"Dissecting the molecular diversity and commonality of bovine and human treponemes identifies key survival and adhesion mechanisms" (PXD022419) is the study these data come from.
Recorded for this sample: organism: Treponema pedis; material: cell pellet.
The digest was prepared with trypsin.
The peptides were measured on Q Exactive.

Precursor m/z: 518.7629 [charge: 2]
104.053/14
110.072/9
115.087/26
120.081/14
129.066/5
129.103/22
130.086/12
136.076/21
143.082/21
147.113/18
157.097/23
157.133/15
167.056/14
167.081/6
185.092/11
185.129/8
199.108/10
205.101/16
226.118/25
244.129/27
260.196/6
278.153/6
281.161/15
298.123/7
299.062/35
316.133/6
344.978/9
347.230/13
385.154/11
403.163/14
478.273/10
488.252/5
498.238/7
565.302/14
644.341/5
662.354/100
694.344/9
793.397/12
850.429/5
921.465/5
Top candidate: AATMPSMSLK, probability 0.99
Elemental formula: C43H77N11O14S2
Theoretical neutral mass: 1035.5093 Da
Error: +1.9 ppm
Intensity explained: 64%
Bond coverage: 8 of 9
From protein: Pyrrolidone-carboxylate peptidase (pcp, S5ZJT1)
Residues: 180-189
Precursor neutral mass: 1035.511 Da
Order not fixed by the main ion series: none
Peak annotations: {"662.354": "y6", "244.129": "b3", "115.087": "a2", "226.118": "b3-H2O", "157.097": "internal PS-CO", "129.103": "y1-H2O", "143.082": "b2", "147.113": "y1", "104.053": "imm M", "565.302": "y5", "403.163": "internal PSMS", "347.230": "y3", "130.086": "y1-NH3", "793.397": "y7", "185.092": "internal PS", "478.273": "y4", "298.123": "internal MPS-H2O", "316.133": "internal MPS", "260.196": "y2", "167.081": "internal PS-H2O", "644.341": "y6-H2O"}